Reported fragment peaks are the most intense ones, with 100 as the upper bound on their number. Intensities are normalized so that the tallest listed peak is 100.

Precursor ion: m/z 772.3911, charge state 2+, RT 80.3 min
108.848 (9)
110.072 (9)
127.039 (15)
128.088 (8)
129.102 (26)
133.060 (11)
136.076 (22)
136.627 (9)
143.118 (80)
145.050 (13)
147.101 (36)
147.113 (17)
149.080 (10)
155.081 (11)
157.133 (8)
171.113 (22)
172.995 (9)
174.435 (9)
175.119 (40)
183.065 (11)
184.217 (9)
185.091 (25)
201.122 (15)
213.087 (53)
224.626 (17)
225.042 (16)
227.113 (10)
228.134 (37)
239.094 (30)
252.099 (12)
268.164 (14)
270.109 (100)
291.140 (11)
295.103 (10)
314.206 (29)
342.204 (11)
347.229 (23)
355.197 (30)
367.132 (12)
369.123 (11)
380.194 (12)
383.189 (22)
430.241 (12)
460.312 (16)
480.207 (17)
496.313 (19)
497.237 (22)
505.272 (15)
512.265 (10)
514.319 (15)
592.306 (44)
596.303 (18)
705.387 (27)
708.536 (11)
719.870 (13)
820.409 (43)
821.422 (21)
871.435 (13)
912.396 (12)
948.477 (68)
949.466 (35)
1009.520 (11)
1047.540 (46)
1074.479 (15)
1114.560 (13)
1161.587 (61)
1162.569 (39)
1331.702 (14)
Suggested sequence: DPGLNVQDISGTTAR (prob. 99%)
Calculated mass: 1542.7638 Da | Explained intensity: 56% | Cleavages seen: 10 of 14
Fragment matches:
- internal GL-CO, 143.118
- internal PG, 155.081
- internal GL, 171.113
- y1, 175.119
- a2, 185.091
- internal IS, 201.122
- b2, 213.087
- internal LN, 228.134
- b3-H2O, 252.099
- internal PGL, 268.164
- b3, 270.109
- a4, 355.197
- b4, 383.189
- y4-H2O, 430.241
- b5-NH3, 480.207
- b5, 497.237
- y5, 505.272
- y6, 592.306
- b6, 596.303
- y7, 705.387
- y8, 820.409
- y9, 948.477
- y10, 1047.540
- y11, 1161.587
- y13, 1331.702

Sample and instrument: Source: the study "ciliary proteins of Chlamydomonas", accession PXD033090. The sample material stems from Chlamydomonas reinhardtii. The sample: strain: 21gr (CC-1690, mt+); genotype: wild type; material: cilia. The sample was digested using trypsin. Fragmentation by HCD; spectra measured on Q Exactive HF.